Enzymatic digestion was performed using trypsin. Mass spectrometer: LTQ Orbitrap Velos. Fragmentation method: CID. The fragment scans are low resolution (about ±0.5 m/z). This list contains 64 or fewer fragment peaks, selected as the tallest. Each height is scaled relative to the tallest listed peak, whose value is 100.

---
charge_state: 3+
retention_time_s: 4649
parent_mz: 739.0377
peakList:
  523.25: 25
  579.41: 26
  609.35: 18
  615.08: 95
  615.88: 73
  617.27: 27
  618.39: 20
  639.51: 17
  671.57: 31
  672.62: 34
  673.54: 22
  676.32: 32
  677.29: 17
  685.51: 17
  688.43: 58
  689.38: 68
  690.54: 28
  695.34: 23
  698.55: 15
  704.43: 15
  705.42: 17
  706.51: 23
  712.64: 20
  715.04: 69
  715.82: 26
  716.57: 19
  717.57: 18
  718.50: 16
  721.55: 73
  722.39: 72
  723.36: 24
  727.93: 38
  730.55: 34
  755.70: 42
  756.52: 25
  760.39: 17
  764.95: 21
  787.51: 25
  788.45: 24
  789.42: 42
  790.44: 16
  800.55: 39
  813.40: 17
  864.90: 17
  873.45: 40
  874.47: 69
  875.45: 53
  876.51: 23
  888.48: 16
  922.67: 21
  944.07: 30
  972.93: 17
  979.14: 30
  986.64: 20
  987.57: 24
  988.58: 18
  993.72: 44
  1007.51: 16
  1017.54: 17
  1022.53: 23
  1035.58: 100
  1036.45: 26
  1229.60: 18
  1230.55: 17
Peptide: VYLNM(ox)GDYANALSVAEDIIK (highly likely, 90%)
Calculated monoisotopic mass: 2214.0878 Da | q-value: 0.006 | Precursor neutral mass: 2214.091 Da
Annotation: 579.41 is b10^2 | 615.08 is b11^2 | 617.27 is y5 | 671.57 is b12^2 | 676.32 is b6-H2O | 677.29 is b6-H2O 13C | 688.43 is y6 | 715.04 is b13^2 | 787.51 is y7 | 874.47 is y8 | 987.57 is y9 | 988.58 is y9 13C